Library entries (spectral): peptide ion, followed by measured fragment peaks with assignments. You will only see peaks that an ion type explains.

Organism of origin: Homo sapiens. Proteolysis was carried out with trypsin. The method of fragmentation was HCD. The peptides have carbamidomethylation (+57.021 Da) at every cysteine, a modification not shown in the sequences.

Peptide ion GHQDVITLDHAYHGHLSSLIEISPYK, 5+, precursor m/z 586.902
110.071 104 imm(H)
129.102 76 y1-H2O
136.075 87 imm(Y)
147.113 125 y1
167.093 106 a2
185.091 68 int SP
195.087 602 b2
197.128 93 int IT-H2O
215.138 103 int IT
233.128 150 int PY-CO
243.133 96 int IE
247.633 73 y4^2
261.123 114 int PY
310.175 200 y2
323.145 128 b3
389.216 58 y3-H2O
407.228 885 y3
438.171 63 b4
476.250 114 y4-H2O
494.260 891 y4
537.242 151 b5
558.774 68 b10^2
559.276 70 b10^2 isotope
561.265 230 b15^3
594.295 89 b11^2
598.961 273 b16^3
607.344 688 y5
627.971 255 b17^3
650.320 80 b6
656.979 466 b18^3
694.677 147 b19^3
718.375 342 y6-H2O
732.362 56 b20^3
736.385 999 y6
775.385 137 b21^3
841.396 99 b15^2
849.472 122 y7
975.964 150 b18-H2O^2
979.480 84 b9
1032.493 81 b19-H2O^2
Assignment confidence: 99%

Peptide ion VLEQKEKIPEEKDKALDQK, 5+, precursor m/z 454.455
129.102 938 y1-H2O
130.086 128 y1-NH3
147.113 167 y1
185.165 452 a2
199.108 155 int PE-CO
213.160 96 b2
215.139 375 int LE-CO
227.103 213 int PE
243.133 201 int LE
257.161 388 y2-H2O
258.144 654 y2-NH3
275.171 399 y2
356.146 99 int PEE
373.173 65 y3-NH3
386.241 78 int KEK
390.199 180 y3
434.228 338 y11^3
503.284 124 y4
514.299 76 int QKEK
537.793 112 y9^2
574.318 197 y5
599.268 81 int PEEKD
602.318 79 y10^2
641.838 81 y11-H2O^2
642.328 131 y11-NH3^2
650.840 999 y11^2
702.415 75 y6
800.416 110 y7-NH3
817.441 180 y7
1074.577 89 y9
1203.621 66 y10
Assignment confidence: 99%

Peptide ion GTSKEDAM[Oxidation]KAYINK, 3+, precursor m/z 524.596
129.102 999 y1-H2O
130.087 91 y1-NH3
131.081 223 y2^2
136.076 56 imm(Y)
147.113 182 y1
159.076 218 b2
228.099 109 b3-H2O
244.131 90 y2-NH3
261.156 278 y2
374.244 116 y3
471.910 95 y12^3
503.262 325 prec-CH4SO^3
518.599 175 prec-H2O^3
537.314 132 y4
567.796 76 y10-CH4SO^2
590.793 55 y10-H2O^2
599.800 105 y10^2
608.339 220 y5
618.284 88 b6
707.363 188 y12^2
Assignment confidence: 99%